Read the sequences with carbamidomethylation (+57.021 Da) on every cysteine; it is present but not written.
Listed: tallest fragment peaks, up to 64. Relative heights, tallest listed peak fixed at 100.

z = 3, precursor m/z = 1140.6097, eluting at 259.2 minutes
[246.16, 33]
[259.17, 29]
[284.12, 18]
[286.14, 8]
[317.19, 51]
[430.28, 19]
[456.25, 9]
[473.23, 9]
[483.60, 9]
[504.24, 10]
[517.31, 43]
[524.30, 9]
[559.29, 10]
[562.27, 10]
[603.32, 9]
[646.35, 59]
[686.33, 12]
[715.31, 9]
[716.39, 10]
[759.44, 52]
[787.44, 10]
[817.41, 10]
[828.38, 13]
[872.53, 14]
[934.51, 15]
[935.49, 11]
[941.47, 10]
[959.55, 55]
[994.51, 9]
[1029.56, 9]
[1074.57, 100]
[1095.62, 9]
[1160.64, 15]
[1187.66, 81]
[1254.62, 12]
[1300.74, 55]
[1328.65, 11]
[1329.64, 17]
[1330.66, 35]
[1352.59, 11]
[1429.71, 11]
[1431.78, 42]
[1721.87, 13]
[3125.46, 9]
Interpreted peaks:
246.16 → y2
317.19 → y3
430.28 → y4
517.31 → y5
646.35 → y6
759.44 → y7
872.53 → y8
959.55 → y9
1074.57 → y10
1187.66 → y11
1300.74 → y12
1431.78 → y13
716.39 → y13²⁺
1029.56 → y19²⁺
1160.64 → b11
456.25 → b5-H2O
603.32 → b6-H2O
787.44 → b8-H2O
First choice: VTTTAFLAELLNSNVANDLMLLDSLLESLAAR via the M+1 peak
Probability correct: 0.85
Mods: none | Elemental formula: C150H252N38O50S | Calculated mass: 3417.8065 Da | Share of listed intensity explained: 67% | From protein: Maestro heat-like repeat-containing protein family member 1 (MROH1, Q8NDA8) | Organism: Homo sapiens | Precursor neutral mass: 3418.807 Da (M+1 peak) | Residues whose order the peaks leave open: V1-L11, N12-S13, N14-L19, A31-R32

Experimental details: Source species: Homo sapiens. Digestion: trypsin. The fragmentation method was HCD.